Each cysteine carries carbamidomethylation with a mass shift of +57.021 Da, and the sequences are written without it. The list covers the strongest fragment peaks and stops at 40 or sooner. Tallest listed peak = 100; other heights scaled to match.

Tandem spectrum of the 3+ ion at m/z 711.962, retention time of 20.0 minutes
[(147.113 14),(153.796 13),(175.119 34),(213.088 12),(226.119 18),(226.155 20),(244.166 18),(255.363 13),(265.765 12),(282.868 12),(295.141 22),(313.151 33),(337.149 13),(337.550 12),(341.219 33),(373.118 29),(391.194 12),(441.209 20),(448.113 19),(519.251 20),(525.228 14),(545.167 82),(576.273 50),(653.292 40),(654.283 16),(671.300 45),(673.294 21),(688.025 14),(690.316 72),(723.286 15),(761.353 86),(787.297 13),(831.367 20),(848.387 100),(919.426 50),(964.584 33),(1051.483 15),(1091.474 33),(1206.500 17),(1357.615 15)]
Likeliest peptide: AGPSQTEPCDGDASANGQSER
Assignment confidence: 0.99
Elemental formula: C81H128N28O38S
Monoisotopic mass: 2132.8665 Da
Cleavages seen: 14 of 20
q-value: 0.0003
Protein match: ubiquitinyl hydrolase 1 (USP11, A0A671YQR4)
Residues: 620-640
Taxon: Sparus aurata
Observed mass: 2132.864 Da
Interpreted peaks:
ion	m/z
y8	848.387
y7	761.353
int. PCDGD	545.167
y6	690.316
y9	919.426
y5	576.273
b7	671.300
b7-H2O	653.292
y1	175.119
y11	1091.474
b4	313.151
int. PCD	373.118
b4-H2O	295.141
y6-NH3	673.294
y4	519.251
b5	441.209
y8-NH3	831.367
int. CDGD	448.113
b3	226.119
y12	1206.500
y14-H2O++	723.286
b6-NH3	525.228
y6-NH3++	337.149
y3	391.194

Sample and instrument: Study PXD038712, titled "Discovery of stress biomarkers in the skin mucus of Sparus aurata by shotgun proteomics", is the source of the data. The origin of the sample is Sparus aurata. Gilthead seabream were exposed to mild and more intense levels of different stressors (overcrowding, repeated net-handling, hypoxia) in triplicate tanks, with four fish per tank sampled. Skin mucus proteomes were profiled by shotgun proteomics to find minimally invasive stress biomarkers and stress-related pathway changes. Recorded for this sample: material: skin mucus; treatment: hypoxia. Protease: trypsin. Instrument: Q Exactive.